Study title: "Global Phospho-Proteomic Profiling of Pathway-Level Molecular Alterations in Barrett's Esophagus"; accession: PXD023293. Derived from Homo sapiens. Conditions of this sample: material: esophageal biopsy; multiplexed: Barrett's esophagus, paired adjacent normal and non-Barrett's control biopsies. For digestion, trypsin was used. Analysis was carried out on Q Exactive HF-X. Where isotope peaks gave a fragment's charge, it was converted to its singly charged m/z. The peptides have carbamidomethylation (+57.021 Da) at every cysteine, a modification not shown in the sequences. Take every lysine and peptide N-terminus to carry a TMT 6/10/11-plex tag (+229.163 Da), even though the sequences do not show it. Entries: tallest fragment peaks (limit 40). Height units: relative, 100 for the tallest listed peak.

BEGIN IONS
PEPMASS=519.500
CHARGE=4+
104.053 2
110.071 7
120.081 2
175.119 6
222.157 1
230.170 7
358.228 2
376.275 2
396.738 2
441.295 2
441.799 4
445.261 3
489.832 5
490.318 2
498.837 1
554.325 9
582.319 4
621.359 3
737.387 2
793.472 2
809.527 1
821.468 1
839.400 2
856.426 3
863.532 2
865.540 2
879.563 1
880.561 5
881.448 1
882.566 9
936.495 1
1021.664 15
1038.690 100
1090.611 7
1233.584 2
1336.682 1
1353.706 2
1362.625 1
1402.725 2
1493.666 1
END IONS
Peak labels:
175.119 → y1+
856.426 → y7+
1233.584 → y10+
1362.625 → y11+
1493.666 → y12+
358.228 → b1+
445.261 → b2+
582.319 → b3+
839.400 → y7-NH3+
554.325 → a3+
104.053 → M immonium
110.071 → H immonium
120.081 → F immonium
230.170 → tag ion
Peptide: QSHMEEFTPPSREDR
P(correct): 99%
Elemental formula: C84[13C]4H136N25[15N]O30S | Monoisotopic mass: 2073.9741 Da | Share of listed intensity explained: 22% | From protein: Pre-mRNA cleavage complex 2 protein Pcf11 (PCF11, O94913) | Species: Homo sapiens